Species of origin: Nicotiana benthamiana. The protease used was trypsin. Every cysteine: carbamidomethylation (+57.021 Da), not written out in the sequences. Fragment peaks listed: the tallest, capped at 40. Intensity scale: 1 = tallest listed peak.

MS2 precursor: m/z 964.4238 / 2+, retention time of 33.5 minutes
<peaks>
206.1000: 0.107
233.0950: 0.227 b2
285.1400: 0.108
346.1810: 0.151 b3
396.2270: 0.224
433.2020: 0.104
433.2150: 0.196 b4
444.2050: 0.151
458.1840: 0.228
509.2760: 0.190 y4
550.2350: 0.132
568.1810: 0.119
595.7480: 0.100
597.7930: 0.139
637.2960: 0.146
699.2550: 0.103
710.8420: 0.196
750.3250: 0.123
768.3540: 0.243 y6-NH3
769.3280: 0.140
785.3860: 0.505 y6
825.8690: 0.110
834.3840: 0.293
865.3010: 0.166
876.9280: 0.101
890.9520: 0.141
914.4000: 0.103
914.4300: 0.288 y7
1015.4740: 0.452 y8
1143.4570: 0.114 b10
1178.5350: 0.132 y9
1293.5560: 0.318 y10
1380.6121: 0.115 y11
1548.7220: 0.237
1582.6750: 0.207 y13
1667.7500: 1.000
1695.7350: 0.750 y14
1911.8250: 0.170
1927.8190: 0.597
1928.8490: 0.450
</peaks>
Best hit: TMISDSDYTEFENFTK, confident, 99%
Monoisotopic mass: 1926.8193 Da
Mass error: +7.1 ppm
Share of listed intensity explained: 41%
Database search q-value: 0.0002
Precursor neutral mass: 1926.833 Da
Order not fixed by the main ion series: T1-M2, F11-E12, N13-K16